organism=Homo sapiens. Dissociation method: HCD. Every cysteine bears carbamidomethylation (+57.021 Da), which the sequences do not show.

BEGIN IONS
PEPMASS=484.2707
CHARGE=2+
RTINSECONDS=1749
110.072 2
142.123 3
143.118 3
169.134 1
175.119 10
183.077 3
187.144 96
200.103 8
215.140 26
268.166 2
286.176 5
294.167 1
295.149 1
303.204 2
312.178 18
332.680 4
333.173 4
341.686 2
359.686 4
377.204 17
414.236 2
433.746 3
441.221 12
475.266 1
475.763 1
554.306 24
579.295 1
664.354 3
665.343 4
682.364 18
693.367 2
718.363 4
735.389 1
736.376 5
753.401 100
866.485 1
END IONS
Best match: TIAQIEHR
Estimated confidence: firm
Mods: none
Calculated monoisotopic mass: 966.5247 Da
Precursor error: +2.2 ppm
Cleavages seen: 7 of 7
Protein match: Testis-specific protein TEX28 (TEX28, O15482)
Position in protein: 105-112
Measured neutral mass: 966.527 Da
Fragment matches:
| m/z | ion |
|---|---|
| 175.12 | y1+ |
| 312.18 | y2+ |
| 441.22 | y3+ |
| 554.31 | y4+ |
| 682.36 | y5+ |
| 341.69 | y5++ |
| 753.40 | y6+ |
| 377.20 | y6++ |
| 866.49 | y7+ |
| 433.75 | y7++ |
| 215.14 | b2+ |
| 286.18 | b3+ |
| 414.24 | b4+ |
| 294.17 | y2-H2O+ |
| 295.15 | y2-NH3+ |
| 664.35 | y5-H2O+ |
| 665.34 | y5-NH3+ |
| 332.68 | y5-H2O++ |
| 333.17 | y5-NH3++ |
| 735.39 | y6-H2O+ |
| 736.38 | y6-NH3+ |
| 268.17 | b3-H2O+ |
| 187.14 | a2+ |
| 475.27 | precursor-H2O++ |
| 200.10 | int AQ |
| 110.07 | imm(H) |
| 475.76 | precursor-H2O++ isotope |